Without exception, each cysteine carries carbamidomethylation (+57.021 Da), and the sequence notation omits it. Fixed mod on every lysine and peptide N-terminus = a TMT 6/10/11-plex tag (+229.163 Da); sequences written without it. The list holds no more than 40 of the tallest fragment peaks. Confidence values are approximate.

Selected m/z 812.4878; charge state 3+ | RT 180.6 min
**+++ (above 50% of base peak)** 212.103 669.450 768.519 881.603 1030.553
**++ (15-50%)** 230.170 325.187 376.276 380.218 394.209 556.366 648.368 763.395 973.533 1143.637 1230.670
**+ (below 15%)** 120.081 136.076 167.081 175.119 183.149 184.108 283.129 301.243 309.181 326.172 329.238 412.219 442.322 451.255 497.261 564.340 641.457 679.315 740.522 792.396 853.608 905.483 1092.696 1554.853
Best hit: VLNLVLPNLSLGPIDSSVLSR
Probability: 99%
Formula: C107[13C]4H192N27[15N]O32
Precursor mass error: +2.2 ppm
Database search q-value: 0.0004
Order taken from the database: P7-N8, P13-I14, S16-S20
Fragment annotation:
768.52  b5
669.45  b4
881.60  b6
1030.55  y10
212.10  int(PN)
556.37  b3
648.37  y6
973.53  y9
763.40  y7
230.17  tag ion
1230.67  y12
1143.64  y11
325.19  int(LPN)
641.46  a4
329.24  b1
442.32  b2
175.12  y1
1554.85  y15
184.11  int(PN-28)
301.24  a1
326.17  int(PID)
853.61  a6
740.52  a5
412.22  int(PNLS)
1092.70  b8

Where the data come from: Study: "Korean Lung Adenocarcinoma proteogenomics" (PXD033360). Taxon: Homo sapiens. The sample: material: lung tissue; clinical group: never-smoker lung adenocarcinoma without EGFR or ALK alteration; extract: tryptic peptides, high-pH reversed-phase fraction, global proteome; fraction: 11. Digestion of the proteins employed trypsin. Setup: Q Exactive, HCD.